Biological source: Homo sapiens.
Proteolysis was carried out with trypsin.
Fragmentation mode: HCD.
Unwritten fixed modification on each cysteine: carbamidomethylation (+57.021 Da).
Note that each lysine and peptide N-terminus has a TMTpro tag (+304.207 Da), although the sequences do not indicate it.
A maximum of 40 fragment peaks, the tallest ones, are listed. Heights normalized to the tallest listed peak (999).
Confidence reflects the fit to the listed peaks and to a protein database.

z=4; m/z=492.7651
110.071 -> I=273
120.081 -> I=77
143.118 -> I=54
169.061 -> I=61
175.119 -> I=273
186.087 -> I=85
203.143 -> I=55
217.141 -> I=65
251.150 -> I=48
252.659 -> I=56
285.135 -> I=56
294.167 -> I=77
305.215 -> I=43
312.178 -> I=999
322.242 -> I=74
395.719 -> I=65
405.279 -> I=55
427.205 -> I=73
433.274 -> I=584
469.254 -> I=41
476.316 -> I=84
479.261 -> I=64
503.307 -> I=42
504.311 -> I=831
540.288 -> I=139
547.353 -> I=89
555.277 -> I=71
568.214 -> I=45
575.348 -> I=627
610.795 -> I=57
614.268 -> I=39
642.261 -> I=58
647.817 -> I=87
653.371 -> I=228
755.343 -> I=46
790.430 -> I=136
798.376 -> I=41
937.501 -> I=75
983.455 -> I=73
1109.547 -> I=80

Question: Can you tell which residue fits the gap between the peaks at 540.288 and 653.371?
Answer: The gap amounts to 113.083; the matching residue is leucine or isoleucine (L/I) at residue mass 113.084.

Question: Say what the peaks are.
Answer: 312.178 y2; 504.311 b2; 575.348 b3; 433.274 b1; 110.071 imm. H; 175.119 y1; 653.371 y5; 540.288 y4; 790.430 y6; 547.353 a3; 647.817 y11^2; 186.087 internal GQ; 476.316 a2; 1109.547 y9; 294.167 y2-18; 120.081 imm. F; 937.501 y7; 427.205 y3; 555.277 y9^2; 395.719 y6^2; 479.261 internal HLLD; 610.795 y10-17^2; 285.135 internal FH; 405.279 a1; 251.150 internal HL; 305.215 intact tag; 469.254 y7^2

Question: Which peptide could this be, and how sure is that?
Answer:
- QAAVGQGDFHLLDHR (99%)

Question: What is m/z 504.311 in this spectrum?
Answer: Identity of m/z 504.311: b2 - the first 2 residues (QA), charge 1+.